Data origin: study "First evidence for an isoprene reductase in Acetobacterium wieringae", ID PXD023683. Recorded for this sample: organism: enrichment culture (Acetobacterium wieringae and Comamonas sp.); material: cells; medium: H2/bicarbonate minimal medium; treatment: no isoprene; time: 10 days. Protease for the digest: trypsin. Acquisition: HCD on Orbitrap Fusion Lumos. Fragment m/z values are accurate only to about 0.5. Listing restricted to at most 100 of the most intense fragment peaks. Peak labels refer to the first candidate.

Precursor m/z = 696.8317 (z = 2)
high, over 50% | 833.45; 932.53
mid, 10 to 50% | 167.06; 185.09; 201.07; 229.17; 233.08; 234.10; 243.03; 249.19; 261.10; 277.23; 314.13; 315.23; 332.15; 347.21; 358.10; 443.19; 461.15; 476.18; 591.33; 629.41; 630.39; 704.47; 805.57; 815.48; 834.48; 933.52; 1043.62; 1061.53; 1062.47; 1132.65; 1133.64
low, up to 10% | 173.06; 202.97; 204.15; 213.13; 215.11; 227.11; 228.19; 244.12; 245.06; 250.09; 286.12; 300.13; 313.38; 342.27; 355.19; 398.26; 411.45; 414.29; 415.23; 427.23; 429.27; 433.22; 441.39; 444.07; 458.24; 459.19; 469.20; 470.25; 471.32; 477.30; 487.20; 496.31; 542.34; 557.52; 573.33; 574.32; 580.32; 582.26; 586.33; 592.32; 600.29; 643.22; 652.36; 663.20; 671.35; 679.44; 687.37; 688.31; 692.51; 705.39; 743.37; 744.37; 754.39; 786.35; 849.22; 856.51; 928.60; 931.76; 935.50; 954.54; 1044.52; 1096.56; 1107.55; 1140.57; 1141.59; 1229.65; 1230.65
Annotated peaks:
347.21: y3 +LSK
476.18: y4 +E
591.33: y5 +D
704.47: y6 +L
833.45: y7 +E
932.53: y8 +V
1061.53: y9 +E
1132.65: y10 +A
261.10: b2 +EM
332.15: b3 +A
461.15: b4 +E
458.24: y4-H2O
573.33: y5-H2O
687.37: y6-NH3
815.48: y7-H2O
1043.62: y9-H2O
243.03: b2-H2O
314.13: b3-H2O
443.19: b4-H2O
542.34: b5-H2O
671.35: b6-H2O
233.08: a2
433.22: a4
444.07: b4-H2O M+1
477.30: y4 M+1
592.32: y5 M+1
705.39: y6 M+1
834.48: y7 M+1
933.52: y8 M+1
1062.47: y9 M+1
1133.64: y10 M+1
Best hit: EMAEVELDELSK [0.99]
Cleavages seen: 8 of 11
Observed mass: 1391.649 Da
Residues the ladder does not order: E1-M2, L10-K12